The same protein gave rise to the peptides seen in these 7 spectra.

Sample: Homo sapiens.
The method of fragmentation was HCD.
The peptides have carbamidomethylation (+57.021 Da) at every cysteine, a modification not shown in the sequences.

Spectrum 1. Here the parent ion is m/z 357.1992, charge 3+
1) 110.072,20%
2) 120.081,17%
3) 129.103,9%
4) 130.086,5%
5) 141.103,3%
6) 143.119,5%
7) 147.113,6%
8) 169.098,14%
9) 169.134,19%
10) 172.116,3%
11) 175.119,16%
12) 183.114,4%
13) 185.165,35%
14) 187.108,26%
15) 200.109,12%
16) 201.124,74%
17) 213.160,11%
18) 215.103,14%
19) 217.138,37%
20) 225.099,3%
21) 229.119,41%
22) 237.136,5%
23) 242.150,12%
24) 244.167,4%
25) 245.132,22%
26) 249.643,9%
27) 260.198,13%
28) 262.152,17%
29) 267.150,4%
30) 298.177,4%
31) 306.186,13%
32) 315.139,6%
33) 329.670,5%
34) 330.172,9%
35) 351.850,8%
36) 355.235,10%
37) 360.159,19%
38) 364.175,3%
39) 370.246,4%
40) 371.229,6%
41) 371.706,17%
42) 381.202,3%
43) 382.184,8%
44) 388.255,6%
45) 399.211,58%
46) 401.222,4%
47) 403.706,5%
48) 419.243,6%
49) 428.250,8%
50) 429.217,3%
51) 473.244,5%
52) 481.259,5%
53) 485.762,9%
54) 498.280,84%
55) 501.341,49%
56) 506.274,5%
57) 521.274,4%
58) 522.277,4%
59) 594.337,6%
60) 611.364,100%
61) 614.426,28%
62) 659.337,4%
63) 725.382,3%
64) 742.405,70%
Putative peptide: VDLMLVHSR 99%
Assigned peaks:
immonium H	110.072
y1	175.119
int(LV-CO)	185.165
a2	187.108
y3(2+)	200.109
int(DL-CO)	201.124
int(LV)	213.160
b2	215.103
int(LM-CO)	217.138
int(HS)	225.099
int(DL)	229.119
int(VH)	237.136
int(LM)	245.132
y4(2+)	249.643
y2	262.152
y5(2+)	306.186
int(DLM)	360.159
y6(2+)	371.706
y3-H2O	381.202
y3-NH3	382.184
y3	399.211
y7-H2O(2+)	419.243
y7(2+)	428.250
int(DLML)	473.244
int(MLVH)	481.259
y8(2+)	485.762
y4	498.280
y5-NH3	594.337
y5	611.364
y6-NH3	725.382
y6	742.405

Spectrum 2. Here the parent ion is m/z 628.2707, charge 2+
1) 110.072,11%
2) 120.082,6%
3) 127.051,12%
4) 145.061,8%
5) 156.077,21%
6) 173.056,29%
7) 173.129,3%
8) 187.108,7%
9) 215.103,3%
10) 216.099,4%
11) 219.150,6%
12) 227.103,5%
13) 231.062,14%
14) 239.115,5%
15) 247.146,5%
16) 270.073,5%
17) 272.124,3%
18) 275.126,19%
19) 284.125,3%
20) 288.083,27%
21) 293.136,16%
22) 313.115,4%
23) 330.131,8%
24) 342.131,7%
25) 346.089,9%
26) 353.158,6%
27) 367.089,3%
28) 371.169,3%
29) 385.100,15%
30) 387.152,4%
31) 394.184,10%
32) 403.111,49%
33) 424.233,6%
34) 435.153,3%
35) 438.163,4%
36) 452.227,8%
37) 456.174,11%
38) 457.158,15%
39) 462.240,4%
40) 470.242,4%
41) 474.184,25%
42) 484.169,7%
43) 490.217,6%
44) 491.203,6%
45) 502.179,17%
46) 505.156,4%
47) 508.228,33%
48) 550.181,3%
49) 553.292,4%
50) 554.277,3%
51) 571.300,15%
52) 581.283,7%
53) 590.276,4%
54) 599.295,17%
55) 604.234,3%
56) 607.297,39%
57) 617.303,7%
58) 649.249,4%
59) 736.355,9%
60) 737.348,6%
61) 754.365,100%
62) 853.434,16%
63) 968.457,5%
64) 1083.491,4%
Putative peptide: GDDDVFVNTHH 99%
Assigned peaks:
immonium H	110.072
immonium F	120.082
a2	145.061
y1	156.077
b2	173.056
int(DV-CO)	187.108
int(DV)	215.103
int(NT)	216.099
int(VF-CO)	219.150
int(DD)	231.062
int(TH)	239.115
int(VF)	247.146
b3-H2O	270.073
y2-H2O	275.126
b3	288.083
y2	293.136
int(DDV)	330.131
int(DDD)	346.089
int(NTH)	353.158
b4-H2O	385.100
y3	394.184
b4	403.111
int(VNTH)	452.227
a5	474.184
b5-H2O	484.169
y4-H2O	490.217
y4-NH3	491.203
b5	502.179
y4	508.228
y5	607.297
b6	649.249
y6-H2O	736.355
y6	754.365
y7	853.434
y8	968.457
y9	1083.491

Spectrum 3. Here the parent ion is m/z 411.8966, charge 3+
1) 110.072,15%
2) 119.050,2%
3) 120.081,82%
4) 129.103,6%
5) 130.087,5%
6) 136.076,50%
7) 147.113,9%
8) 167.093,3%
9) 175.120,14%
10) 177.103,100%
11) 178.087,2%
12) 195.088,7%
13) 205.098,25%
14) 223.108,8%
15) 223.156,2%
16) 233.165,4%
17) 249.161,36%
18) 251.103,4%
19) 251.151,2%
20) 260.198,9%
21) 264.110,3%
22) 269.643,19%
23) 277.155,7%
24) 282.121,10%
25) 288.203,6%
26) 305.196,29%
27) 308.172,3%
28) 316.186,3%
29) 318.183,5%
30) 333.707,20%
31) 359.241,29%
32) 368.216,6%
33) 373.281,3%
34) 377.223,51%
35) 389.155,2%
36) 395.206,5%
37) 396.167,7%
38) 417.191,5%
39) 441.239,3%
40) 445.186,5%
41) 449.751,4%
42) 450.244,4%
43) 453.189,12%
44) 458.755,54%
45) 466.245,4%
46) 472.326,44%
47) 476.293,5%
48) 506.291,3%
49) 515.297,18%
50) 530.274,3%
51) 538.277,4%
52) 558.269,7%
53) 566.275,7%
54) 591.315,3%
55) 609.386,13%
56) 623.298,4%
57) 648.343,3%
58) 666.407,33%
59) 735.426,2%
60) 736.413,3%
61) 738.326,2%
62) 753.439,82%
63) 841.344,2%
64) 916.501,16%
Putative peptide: GFLYSGHLALR 99%
Assigned peaks:
immonium H	110.072
immonium F	120.081
immonium Y	136.076
int(GH-CO)	167.093
y1	175.120
a2	177.103
int(GH)	195.088
b2	205.098
int(YS-CO)	223.108
int(HL-CO)	223.156
int(LY-CO)	249.161
int(YS)	251.103
int(HL)	251.151
int(SGH-H2O)	264.110
int(LY)	277.155
int(SGH)	282.121
y2	288.203
y5(2+)	305.196
int(GHL)	308.172
b3	318.183
y6(2+)	333.707
y3	359.241
y7-H2O(2+)	368.216
y7(2+)	377.223
int(SGHL)	395.206
int(YSGH)	445.186
y8-H2O(2+)	449.751
y8-NH3(2+)	450.244
y8(2+)	458.755
y4	472.326
y9-H2O(2+)	506.291
y9(2+)	515.297
y5	609.386
y6	666.407
y7-H2O	735.426
y7-NH3	736.413
y7	753.439
y8	916.501

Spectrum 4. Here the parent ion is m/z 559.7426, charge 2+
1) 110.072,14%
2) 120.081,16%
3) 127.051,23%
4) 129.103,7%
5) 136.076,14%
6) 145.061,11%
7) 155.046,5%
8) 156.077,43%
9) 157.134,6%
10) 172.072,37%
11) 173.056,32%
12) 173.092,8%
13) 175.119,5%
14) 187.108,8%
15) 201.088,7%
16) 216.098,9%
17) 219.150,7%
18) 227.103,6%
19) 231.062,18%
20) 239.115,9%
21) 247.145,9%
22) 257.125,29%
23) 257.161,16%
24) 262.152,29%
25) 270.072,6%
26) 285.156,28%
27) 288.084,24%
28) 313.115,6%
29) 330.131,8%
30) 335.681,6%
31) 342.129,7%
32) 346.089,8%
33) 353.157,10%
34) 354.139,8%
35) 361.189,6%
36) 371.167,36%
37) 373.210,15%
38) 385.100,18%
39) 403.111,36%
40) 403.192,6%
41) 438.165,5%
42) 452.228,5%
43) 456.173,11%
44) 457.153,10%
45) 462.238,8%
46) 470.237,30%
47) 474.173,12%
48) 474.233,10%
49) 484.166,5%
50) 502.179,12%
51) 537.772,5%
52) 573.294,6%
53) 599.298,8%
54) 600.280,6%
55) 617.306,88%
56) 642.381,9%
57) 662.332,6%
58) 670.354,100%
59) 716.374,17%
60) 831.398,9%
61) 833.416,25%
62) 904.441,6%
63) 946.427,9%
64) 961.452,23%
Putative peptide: GDDDVFVNTH 99%
Assigned peaks:
immonium H	110.072
immonium F	120.081
a2	145.061
b2-H2O	155.046
y1	156.077
b2	173.056
int(NT)	216.098
int(VF-CO)	219.150
int(DD)	231.062
y2-H2O	239.115
int(VF)	247.145
y2	257.125
b3-H2O	270.072
b3	288.084
int(DDV)	330.131
int(DDD)	346.089
y3-H2O	353.157
y3-NH3	354.139
int(FVN)	361.189
y3	371.167
b4-H2O	385.100
b4	403.111
y4-H2O	452.228
int(FVNT)	462.238
y4	470.237
b5-H2O	484.166
b5	502.179
y5-H2O	599.298
y5-NH3	600.280
y5	617.306
y6	716.374
y7	831.398
y8	946.427

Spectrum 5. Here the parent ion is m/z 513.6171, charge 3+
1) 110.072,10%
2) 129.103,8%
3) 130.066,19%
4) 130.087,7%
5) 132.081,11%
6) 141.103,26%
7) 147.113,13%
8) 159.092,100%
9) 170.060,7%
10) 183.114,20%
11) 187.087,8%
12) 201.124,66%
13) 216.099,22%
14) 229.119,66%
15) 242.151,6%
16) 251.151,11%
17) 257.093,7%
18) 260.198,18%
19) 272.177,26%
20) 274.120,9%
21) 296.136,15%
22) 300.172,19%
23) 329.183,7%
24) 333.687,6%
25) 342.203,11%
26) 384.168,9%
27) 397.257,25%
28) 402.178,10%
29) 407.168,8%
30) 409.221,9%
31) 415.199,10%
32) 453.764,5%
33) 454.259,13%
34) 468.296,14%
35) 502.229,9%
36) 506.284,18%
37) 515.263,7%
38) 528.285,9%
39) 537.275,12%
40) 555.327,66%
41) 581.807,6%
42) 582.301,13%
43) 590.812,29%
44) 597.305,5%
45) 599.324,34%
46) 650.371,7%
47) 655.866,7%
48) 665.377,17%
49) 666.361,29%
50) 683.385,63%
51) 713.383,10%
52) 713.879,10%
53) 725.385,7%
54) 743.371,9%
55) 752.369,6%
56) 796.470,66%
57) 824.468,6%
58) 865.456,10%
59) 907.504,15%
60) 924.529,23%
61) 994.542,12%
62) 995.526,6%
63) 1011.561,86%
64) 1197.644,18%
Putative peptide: IDIWSQLQSAHLK 99%
Assigned peaks:
immonium H	110.072
y1-H2O	129.103
y1-NH3	130.087
y1	147.113
immonium W	159.092
a2	201.124
int(SQ)	216.099
b2	229.119
int(QL)	242.151
int(HL)	251.151
y2	260.198
int(IW-CO)	272.177
int(WS)	274.120
int(SAH)	296.136
int(IW)	300.172
int(SQL)	329.183
y6-NH3(2+)	333.687
b3	342.203
int(WSQ-H2O)	384.168
y3	397.257
int(WSQ)	402.178
int(SAHL)	409.221
int(DIW)	415.199
y8-H2O(2+)	453.764
y8-NH3(2+)	454.259
y4	468.296
int(DIWS)	502.229
y9(2+)	506.284
int(IWSQ)	515.263
b4	528.285
y5	555.327
y10-NH3(2+)	590.812
b5-H2O	597.305
y10(2+)	599.324
y11(2+)	655.866
y6-H2O	665.377
y6-NH3	666.361
y6	683.385
y12(2+)	713.383
y12(2+)+i	713.879
b6	743.371
y7	796.470
y8-NH3	907.504
y8	924.529
y9-NH3	994.542
y9	1011.561
y10	1197.644

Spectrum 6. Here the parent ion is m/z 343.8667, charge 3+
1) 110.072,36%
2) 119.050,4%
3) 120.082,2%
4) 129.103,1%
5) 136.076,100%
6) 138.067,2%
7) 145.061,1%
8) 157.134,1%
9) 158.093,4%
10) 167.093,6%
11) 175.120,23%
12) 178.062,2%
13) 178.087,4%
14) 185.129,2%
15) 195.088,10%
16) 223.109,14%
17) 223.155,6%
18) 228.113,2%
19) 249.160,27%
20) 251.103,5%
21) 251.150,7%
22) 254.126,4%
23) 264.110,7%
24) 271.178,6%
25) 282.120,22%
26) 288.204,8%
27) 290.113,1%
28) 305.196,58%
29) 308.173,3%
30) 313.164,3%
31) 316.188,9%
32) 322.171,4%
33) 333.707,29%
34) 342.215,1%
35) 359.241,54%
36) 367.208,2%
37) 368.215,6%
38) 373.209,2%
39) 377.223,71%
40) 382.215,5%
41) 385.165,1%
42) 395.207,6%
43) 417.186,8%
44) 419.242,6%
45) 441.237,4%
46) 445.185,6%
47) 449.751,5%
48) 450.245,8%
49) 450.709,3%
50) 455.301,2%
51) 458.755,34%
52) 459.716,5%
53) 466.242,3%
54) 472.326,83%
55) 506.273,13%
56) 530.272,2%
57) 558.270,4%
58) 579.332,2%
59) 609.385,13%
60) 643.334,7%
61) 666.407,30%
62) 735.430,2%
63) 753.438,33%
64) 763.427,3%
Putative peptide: LYSGHLALR 99%
Assigned peaks:
immonium H	110.072
immonium Y	136.076
int(SG)	145.061
int(LA-CO)	157.134
y1-NH3	158.093
int(GH-CO)	167.093
y1	175.120
int(LA)	185.129
int(GH)	195.088
int(YS-CO)	223.109
int(HL-CO)	223.155
a2	249.160
int(YS)	251.103
int(HL)	251.150
int(SGH-H2O)	264.110
y2-NH3	271.178
int(SGH)	282.120
y2	288.204
y5(2+)	305.196
int(GHL)	308.173
y6(2+)	333.707
y3-NH3	342.215
y3	359.241
y7-H2O(2+)	368.215
y7(2+)	377.223
int(SGHL)	395.207
int(YSGH)	445.185
y8-H2O(2+)	449.751
y8-NH3(2+)	450.245
y4-NH3	455.301
y8(2+)	458.755
y4	472.326
a5	530.272
b5	558.270
y5	609.385
y6	666.407
y7-H2O	735.430
y7	753.438

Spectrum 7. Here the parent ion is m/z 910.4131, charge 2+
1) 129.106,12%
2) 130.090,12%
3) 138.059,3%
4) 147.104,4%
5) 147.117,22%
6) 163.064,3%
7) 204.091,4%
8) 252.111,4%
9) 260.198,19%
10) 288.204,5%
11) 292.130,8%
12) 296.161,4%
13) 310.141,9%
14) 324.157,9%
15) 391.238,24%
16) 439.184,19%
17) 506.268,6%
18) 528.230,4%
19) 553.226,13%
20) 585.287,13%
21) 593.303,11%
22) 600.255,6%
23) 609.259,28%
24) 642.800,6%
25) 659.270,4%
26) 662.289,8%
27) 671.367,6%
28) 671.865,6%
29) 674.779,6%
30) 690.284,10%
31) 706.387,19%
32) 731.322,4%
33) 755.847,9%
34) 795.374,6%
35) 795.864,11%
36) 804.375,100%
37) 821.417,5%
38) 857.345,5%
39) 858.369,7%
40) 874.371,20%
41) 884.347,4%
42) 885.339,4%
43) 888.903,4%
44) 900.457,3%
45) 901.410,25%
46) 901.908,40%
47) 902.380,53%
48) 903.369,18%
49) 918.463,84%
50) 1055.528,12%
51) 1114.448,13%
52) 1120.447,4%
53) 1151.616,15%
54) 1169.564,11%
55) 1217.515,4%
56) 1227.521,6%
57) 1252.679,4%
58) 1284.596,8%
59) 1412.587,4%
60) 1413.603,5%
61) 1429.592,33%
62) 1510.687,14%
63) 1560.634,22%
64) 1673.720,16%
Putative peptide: [-17.0265]-QTPPEDNHPDLSDMLK 99%
Assigned peaks:
int(NH)	252.111
y2	260.198
b3-H2O	292.130
int(TPP)	296.161
b3	310.141
int(PPE)	324.157
y3	391.238
int(PPED)	439.184
y4	506.268
int(PDLSD)	528.230
int(PPEDN)	553.226
y10(2+)	585.287
y5	593.303
y11(2+)	642.800
int(PDLSDM)	659.270
int(PPEDNH)	690.284
y6	706.387
y13(2+)	755.847
y14-H2O(2+)	795.374
y14-NH3(2+)	795.864
y14(2+)	804.375
y7	821.417
b8-H2O	884.347
b8-NH3	885.339
y8-H2O	900.457
p-H2O(2+)	901.410
p-NH3(2+)	901.908
y8	918.463
y9	1055.528
b10	1114.448
y10	1169.564
b11	1227.521
y11	1284.596
b13	1429.592
y13	1510.687
b14	1560.634
b15	1673.720

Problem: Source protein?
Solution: N-acetyllactosaminide beta-1,3-N-acetylglucosaminyltransferase 2 (B3GNT2, Q9NY97).

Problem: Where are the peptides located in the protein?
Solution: QTPPEDNHPDLSDMLK (184-199), GDDDVFVNTH (244-253), GDDDVFVNTHH (244-254), GFLYSGHLALR (308-318), LYSGHLALR (310-318), VDLMLVHSR (370-378), IDIWSQLQSAHLK (384-396).

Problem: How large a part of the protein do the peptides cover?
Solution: 15% coverage, from 60 of 397 residues.